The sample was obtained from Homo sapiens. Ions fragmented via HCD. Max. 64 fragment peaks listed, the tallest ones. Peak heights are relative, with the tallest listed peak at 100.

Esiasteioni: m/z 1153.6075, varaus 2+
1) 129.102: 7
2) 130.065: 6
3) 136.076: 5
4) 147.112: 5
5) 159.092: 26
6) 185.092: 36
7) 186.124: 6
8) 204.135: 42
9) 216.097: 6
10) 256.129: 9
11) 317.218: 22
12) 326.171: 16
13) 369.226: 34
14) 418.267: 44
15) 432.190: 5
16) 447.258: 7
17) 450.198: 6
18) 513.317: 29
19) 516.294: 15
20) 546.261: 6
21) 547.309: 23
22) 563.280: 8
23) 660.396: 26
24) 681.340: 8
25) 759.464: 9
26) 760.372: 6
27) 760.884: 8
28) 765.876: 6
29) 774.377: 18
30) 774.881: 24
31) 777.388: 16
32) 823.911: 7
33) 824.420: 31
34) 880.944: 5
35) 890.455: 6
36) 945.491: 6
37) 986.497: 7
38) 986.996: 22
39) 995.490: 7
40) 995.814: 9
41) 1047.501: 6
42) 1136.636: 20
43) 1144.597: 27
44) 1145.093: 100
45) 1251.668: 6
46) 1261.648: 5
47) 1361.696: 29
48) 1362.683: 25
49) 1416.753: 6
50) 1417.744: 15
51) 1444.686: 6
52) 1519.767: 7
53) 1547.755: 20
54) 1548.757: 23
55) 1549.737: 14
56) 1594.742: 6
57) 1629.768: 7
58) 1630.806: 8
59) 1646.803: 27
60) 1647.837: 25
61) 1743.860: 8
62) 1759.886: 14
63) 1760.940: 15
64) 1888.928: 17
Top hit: QSAYLIVDRDEAWVLETIGK 99%
Molecular formula: C104H164N26O33
Calculated monoisotopic mass: 2305.1954 Da
Bonds covered: 12 of 19
Protein: Secernin-1 (SCRN1, Q12765)
Protein positions: 154-173
Protein's organism: Homo sapiens
Peaks accounted for: 129.10: y1-H2O, 136.08: immonium Y, 147.11: y1, 159.09: immonium W, 186.12: y2-H2O, 204.14: y2, 216.10: b2, 317.22: y3, 418.27: y4, 432.19: b4-H2O, 450.20: b4, 546.26: b5-NH3, 547.31: y5, 563.28: b5, 660.40: y6, 681.34: b12++, 759.46: y7, 765.88: b13-NH3++, 774.38: b13++, 774.88: b13++ isotope, 823.91: b14++, 890.46: b8, 986.50: b17-H2O++, 987.00: b17-NH3++, 995.49: b17++, 1144.60: precursor-H2O++, 1145.09: precursor-NH3++, 1361.70: b12, 1416.75: y12, 1547.76: b13, 1548.76: b13 isotope, 1629.77: b14-NH3, 1646.80: b14, 1759.89: b15, 1888.93: b16